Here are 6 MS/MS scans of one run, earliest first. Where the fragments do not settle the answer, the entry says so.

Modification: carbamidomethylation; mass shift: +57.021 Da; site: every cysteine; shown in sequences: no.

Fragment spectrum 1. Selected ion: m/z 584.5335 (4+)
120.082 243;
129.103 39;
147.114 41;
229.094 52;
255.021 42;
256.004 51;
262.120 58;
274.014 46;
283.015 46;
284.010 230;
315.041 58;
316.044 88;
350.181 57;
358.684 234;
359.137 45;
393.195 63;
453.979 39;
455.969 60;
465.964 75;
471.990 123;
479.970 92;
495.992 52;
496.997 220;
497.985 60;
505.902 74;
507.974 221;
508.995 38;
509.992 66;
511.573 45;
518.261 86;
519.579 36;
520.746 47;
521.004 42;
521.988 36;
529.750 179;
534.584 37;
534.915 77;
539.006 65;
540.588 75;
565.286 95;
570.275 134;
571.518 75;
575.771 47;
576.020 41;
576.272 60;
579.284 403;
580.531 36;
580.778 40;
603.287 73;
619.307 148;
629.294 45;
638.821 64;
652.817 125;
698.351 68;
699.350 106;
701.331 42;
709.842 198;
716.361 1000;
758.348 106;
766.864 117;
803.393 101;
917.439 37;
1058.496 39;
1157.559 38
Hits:
#1 [+43.0058]-VKNKADTEEVFNNSPTNQEK (highly likely)
Monoisotopic mass: 2334.1088 Da | Taxon: Homo sapiens
Annotation: 120.082 = imm F | 147.114 = y1 | 358.684 = y6++ | 393.195 = y7-H2O++ | 511.573 = b13+++ | 518.261 = y4 | 520.746 = b9-H2O++ | 529.750 = b9++ | 540.588 = b14+++ | 570.275 = b10-H2O++ | 579.284 = b10++ | 580.778 = y10-H2O++ | 619.307 = y5 | 652.817 = b11++ | 698.351 = y6-H2O | 701.331 = b12-NH3++ | 709.842 = b12++ | 716.361 = y6 | 758.348 = b13-NH3++ | 766.864 = b13++ | 803.393 = y7 | 917.439 = y8 | 1058.496 = b9 | 1157.559 = b10

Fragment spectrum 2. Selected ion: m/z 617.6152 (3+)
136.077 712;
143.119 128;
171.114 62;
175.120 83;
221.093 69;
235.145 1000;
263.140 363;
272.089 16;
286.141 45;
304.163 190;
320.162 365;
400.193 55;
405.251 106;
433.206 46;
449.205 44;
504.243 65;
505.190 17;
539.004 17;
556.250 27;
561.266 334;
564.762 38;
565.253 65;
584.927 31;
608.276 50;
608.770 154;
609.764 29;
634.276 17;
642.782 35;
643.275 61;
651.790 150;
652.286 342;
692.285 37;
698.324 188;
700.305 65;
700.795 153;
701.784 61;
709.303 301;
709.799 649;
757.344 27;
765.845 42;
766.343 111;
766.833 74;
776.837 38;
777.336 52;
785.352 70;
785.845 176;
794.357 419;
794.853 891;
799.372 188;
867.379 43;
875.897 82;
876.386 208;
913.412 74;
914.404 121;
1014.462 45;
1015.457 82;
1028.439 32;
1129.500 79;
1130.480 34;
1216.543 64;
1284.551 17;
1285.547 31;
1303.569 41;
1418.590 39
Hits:
#1 VYGIDSSNTN[+0.9840]THGAEER (more likely than not)
#2 VYGIDSSN[+0.9840]TNTHGAEER (less likely)
The fragments leave the site open.
Taxon: Homo sapiens
Annotation for the first candidate: 136.077 = imm Y | 143.119 = int(GI-CO) | 171.114 = int(GI) | 175.120 = y1 | 221.093 = int(YG) | 235.145 = a2 | 263.140 = b2 | 286.141 = int(GID) | 304.163 = y2 | 320.162 = b3 | 400.193 = y7++ | 433.206 = y3 | 449.205 = int(YGID) | 504.243 = y4 | 556.250 = y10-H2O++ | 561.266 = y5 | 565.253 = y10++ | 608.770 = y11++ | 643.275 = y12-H2O++ | 652.286 = y12++ | 698.324 = y6 | 700.795 = y13-H2O++ | 709.799 = y13++ | 757.344 = y14-H2O++ | 766.343 = y14++ | 785.845 = y15-H2O++ | 794.853 = y15++ | 799.372 = y7 | 867.379 = y16-H2O++ | 876.386 = y16++ | 914.404 = y8 | 1015.457 = y9 | 1129.500 = y10 | 1216.543 = y11 | 1285.547 = y12-H2O | 1303.569 = y12 | 1418.590 = y13

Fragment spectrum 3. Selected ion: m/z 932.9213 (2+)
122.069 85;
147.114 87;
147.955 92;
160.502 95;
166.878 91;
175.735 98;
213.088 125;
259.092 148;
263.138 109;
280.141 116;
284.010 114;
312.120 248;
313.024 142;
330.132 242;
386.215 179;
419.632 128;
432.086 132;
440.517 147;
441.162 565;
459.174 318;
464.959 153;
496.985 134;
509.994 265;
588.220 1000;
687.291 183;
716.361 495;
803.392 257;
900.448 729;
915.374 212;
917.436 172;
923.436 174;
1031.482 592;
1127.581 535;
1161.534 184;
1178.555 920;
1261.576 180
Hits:
#1 [+42.0106]-ADTEEVFNNSPTNQEK (almost certain)
Monoisotopic mass: 1863.8123 Da | Taxon: Homo sapiens
Annotation: 147.114 = y1 | 312.120 = b3-H2O | 330.132 = b3 | 441.162 = b4-H2O | 459.174 = b4 | 588.220 = b5 | 687.291 = b6 | 716.361 = y6 | 803.392 = y7 | 917.436 = y8 | 1031.482 = y9 | 1161.534 = y10-NH3 | 1178.555 = y10

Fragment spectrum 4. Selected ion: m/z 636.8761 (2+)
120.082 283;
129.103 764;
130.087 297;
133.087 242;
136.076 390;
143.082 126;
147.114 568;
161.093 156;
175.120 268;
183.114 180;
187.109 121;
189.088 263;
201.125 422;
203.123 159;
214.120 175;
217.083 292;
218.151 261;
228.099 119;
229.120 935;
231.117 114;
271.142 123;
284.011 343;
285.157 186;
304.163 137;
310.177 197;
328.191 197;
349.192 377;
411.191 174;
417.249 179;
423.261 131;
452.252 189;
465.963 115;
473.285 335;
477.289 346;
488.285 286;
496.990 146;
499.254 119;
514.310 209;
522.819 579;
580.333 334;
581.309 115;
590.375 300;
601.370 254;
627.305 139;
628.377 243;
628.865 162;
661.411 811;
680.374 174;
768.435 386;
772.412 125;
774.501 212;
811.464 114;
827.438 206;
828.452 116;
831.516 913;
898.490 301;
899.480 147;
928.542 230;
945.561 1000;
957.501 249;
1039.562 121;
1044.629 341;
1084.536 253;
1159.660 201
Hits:
#1 LDVNGLALKMAK (almost certain)
Monoisotopic mass: 1271.7271 Da | Taxon: Homo sapiens
Annotation: 129.103 = y1-H2O | 130.087 = y1-NH3 | 147.114 = y1 | 201.125 = a2 | 214.120 = int(VN) | 218.151 = y2 | 229.120 = b2 | 271.142 = int(VNG) | 285.157 = int(NGL) | 310.177 = b3-H2O | 328.191 = b3 | 349.192 = y3 | 473.285 = y9++ | 477.289 = y4 | 499.254 = b5 | 514.310 = y10-NH3++ | 522.819 = y10++ | 580.333 = y11++ | 590.375 = y5 | 661.411 = y6 | 774.501 = y7 | 831.516 = y8 | 928.542 = y9-NH3 | 945.561 = y9 | 1044.629 = y10 | 1159.660 = y11

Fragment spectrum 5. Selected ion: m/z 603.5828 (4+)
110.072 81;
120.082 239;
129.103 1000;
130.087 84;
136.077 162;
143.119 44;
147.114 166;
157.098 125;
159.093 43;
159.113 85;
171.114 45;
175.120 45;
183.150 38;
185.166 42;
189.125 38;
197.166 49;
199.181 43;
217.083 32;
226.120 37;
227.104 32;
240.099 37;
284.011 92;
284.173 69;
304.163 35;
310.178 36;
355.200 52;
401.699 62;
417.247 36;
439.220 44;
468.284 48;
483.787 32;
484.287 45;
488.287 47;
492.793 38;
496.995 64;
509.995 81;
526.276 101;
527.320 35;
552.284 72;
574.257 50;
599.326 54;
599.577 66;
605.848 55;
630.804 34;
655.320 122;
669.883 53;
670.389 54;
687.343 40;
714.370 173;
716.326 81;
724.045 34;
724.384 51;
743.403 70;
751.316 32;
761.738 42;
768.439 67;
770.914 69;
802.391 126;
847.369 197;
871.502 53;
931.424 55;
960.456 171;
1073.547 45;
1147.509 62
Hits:
#1 KLGLDESKLPEKIIMNYYEK (almost certain)
Monoisotopic mass: 2410.2818 Da | Taxon: Homo sapiens
Annotation: 129.103 = y1-H2O | 130.087 = y1-NH3 | 136.077 = imm Y | 147.114 = y1 | 355.200 = int(PEK) | 439.220 = y3 | 468.284 = int(KLPE) | 483.787 = b9-H2O++ | 484.287 = b9-NH3++ | 492.793 = b9++ | 527.320 = b5 | 599.326 = parent-NH3++++ | 599.577 = parent-NH3++++ isotope | 605.848 = b11++ | 669.883 = b12++ | 670.389 = b12++ isotope | 714.370 = y11++ | 716.326 = y5 | 724.045 = y18+++ | 724.384 = y18+++ isotope | 743.403 = b7 | 761.738 = y19+++ | 770.914 = y12++ | 847.369 = y6 | 871.502 = b8 | 960.456 = y7 | 1073.547 = y8

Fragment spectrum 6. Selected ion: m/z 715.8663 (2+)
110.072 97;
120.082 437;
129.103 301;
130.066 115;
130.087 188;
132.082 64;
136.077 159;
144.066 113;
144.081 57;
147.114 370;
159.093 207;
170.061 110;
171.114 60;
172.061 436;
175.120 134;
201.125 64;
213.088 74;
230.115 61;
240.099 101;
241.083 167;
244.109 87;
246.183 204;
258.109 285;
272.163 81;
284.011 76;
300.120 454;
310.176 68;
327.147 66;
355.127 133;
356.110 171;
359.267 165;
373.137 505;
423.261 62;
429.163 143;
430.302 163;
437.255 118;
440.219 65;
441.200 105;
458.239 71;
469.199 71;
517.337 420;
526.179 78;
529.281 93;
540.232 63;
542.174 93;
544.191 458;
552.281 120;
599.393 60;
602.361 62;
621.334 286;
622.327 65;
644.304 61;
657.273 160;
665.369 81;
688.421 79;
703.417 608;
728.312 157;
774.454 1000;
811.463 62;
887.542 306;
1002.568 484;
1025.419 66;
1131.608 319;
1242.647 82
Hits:
#1 [+42.0106]-EQEDIAWSALVK (almost certain)
Monoisotopic mass: 1429.7089 Da | Taxon: Homo sapiens
Annotation: 129.103 = y1-H2O | 130.087 = y1-NH3 | 144.066 = a1 | 147.114 = y1 | 159.093 = imm W | 172.061 = b1 | 230.115 = int(QE-CO) | 240.099 = int(QE-H2O) | 246.183 = y2 | 258.109 = int(QE) | 272.163 = int(SAL) | 300.120 = b2 | 355.127 = int(QED-H2O) | 359.267 = y3 | 373.137 = int(QED) | 429.163 = b3 | 430.302 = y4 | 458.239 = int(IAWS) | 517.337 = y5 | 526.179 = b4-H2O | 544.191 = b4 | 621.334 = y11-H2O++ | 657.273 = b5 | 703.417 = y6 | 728.312 = b6 | 774.454 = y7 | 887.542 = y8 | 1002.568 = y9 | 1131.608 = y10 | 1242.647 = y11-NH3

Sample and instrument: Sample origin: Homo sapiens. Proteolysis: trypsin. Fragmentation used: HCD.